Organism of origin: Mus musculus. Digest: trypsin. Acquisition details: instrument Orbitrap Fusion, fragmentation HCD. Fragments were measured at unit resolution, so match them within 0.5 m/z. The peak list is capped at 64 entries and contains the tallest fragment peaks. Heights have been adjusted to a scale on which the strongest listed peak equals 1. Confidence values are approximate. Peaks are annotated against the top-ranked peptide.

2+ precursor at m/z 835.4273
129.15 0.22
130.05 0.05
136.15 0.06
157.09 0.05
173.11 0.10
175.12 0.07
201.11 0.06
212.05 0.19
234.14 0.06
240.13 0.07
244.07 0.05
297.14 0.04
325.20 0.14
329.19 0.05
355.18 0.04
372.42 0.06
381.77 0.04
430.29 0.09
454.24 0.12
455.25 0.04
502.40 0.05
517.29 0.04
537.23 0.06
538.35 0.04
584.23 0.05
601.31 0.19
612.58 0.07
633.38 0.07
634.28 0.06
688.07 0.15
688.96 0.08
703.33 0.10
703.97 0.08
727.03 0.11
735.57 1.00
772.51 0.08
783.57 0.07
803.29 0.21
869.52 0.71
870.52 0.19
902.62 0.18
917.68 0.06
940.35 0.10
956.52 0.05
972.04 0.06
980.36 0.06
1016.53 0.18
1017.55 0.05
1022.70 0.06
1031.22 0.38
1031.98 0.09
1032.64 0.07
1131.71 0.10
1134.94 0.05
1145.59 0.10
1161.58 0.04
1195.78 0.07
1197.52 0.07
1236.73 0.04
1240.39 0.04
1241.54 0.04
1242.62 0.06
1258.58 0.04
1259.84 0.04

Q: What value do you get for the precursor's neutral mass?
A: It comes to 1668.840 Da, via (m/z − 1.00728) × 2.

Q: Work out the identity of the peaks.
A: 129.15 is y1-H2O; 173.11 is a2; 201.11 is b2; 234.14 is y2; 430.29 is y4; 517.29 is y5; 735.57 is y14 2+; 772.51 is y8; 869.52 is y9; 870.52 is y9 isotope; 1016.53 is y10; 1017.55 is y10 isotope; 1145.59 is y11; 1241.54 is y12-NH3; 1258.58 is y12

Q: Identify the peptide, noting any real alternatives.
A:
#1 SIPNLEM[+15.9949]PPASSPVSK (0.99)

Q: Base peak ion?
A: The ion observed at m/z 735.57 is y14 2+. It represents the last 14 residues (PNLEMPPASSPVSK), charge 2+.

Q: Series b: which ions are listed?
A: b2.

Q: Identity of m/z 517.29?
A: Identity of m/z 517.29: y5 - the last 5 residues (SPVSK), charge 1+.